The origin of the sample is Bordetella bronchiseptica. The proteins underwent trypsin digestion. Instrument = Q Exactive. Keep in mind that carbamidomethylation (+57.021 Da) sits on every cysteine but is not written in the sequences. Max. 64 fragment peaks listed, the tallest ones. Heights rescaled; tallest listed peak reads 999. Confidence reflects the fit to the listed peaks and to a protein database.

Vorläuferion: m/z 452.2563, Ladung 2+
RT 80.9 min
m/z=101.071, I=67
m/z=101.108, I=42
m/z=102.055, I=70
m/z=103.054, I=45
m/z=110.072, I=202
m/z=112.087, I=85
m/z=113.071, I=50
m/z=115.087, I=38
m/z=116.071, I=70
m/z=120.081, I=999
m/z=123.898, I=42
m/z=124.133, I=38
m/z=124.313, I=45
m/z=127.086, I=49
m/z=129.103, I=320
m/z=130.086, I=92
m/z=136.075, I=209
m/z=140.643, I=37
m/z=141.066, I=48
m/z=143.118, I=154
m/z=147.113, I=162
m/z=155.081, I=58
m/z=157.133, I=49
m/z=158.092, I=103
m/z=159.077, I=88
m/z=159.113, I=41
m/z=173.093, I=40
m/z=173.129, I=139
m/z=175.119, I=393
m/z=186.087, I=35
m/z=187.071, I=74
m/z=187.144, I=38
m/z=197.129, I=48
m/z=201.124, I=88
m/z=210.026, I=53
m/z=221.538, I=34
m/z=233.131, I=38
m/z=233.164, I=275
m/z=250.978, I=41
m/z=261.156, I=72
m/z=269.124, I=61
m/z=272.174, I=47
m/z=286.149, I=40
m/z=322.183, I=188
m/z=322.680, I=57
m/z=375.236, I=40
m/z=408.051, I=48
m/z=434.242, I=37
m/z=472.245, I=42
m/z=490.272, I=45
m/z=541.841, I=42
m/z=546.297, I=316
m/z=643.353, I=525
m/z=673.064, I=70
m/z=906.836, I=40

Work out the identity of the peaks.
y1 +R 175.119; y3 +TV 375.236; y5 +GN 546.297; y6 +P 643.353; y6 2+ 322.183; b2 +LF 261.156; y1-NH3 158.092; y4-NH3 472.245; a2 233.164; int. PG-CO 127.086; int. PG 155.081; int. TV-CO 173.129; int. TV 201.124; int. PGN 269.124; Imm-R-NH3 112.087; Imm-F 120.081

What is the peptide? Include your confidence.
{"LFPGNTVR": 0.90}

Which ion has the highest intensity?
It is Imm-F at m/z 120.081: the immonium ion of phenylalanine.

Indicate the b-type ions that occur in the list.
b2.